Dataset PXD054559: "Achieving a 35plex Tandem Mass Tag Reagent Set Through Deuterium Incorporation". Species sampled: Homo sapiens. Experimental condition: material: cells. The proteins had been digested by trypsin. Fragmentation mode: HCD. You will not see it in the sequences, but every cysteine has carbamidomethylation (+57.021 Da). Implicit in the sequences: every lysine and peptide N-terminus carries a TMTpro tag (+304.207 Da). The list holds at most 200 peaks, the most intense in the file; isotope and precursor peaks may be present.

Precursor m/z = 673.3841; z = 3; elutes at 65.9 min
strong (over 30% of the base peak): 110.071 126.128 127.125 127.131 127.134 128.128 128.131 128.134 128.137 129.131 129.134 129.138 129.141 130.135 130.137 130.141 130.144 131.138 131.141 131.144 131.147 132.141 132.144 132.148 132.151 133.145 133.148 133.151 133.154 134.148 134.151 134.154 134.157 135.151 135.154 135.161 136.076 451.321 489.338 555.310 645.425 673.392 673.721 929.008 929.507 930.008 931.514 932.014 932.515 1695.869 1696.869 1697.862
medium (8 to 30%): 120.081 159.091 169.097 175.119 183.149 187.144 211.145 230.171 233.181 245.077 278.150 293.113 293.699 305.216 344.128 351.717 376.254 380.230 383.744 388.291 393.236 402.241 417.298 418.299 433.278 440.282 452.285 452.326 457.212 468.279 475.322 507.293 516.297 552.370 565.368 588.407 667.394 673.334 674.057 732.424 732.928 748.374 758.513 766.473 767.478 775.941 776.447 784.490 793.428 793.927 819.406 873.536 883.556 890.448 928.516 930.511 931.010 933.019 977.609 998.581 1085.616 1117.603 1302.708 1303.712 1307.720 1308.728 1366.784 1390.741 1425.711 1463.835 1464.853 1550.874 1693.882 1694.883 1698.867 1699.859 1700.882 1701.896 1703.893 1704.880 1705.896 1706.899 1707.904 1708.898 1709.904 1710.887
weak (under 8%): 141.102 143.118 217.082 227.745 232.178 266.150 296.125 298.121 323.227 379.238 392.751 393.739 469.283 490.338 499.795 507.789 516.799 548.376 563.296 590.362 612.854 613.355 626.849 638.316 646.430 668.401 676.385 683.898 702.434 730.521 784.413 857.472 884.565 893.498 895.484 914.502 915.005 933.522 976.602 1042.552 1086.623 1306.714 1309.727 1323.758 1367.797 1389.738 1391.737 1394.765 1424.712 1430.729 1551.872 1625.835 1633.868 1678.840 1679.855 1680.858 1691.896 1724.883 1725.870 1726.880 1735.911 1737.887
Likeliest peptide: no confident match
Precursor neutral mass: 2017.130 Da